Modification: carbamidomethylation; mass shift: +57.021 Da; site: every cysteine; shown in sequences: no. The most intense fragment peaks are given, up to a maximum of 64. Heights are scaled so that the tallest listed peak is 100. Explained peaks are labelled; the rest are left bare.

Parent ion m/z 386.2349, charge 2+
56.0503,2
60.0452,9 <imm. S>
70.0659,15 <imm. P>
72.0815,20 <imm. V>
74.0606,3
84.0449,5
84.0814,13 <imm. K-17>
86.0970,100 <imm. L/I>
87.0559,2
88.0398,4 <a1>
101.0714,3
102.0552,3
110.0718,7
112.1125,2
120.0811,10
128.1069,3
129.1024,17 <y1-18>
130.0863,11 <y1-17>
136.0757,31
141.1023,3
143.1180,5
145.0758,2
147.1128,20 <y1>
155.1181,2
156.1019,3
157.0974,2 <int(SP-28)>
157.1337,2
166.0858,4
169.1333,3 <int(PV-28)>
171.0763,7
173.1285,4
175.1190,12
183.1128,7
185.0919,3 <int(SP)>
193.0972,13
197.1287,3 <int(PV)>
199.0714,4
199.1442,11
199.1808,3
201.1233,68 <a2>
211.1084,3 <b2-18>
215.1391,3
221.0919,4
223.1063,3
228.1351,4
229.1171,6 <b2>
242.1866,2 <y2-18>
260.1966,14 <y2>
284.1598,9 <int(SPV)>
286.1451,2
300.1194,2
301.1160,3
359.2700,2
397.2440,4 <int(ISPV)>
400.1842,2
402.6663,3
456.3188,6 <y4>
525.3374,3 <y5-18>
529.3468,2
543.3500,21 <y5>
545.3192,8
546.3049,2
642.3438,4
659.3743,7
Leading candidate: DISPVLK
Estimated confidence: moderate, 80%

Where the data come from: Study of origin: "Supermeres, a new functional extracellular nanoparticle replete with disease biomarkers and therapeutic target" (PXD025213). The sample material stems from Homo sapiens. Proteins were digested with trypsin. The peptide ions were fragmented by HCD; the mass spectrometer was Q Exactive Plus.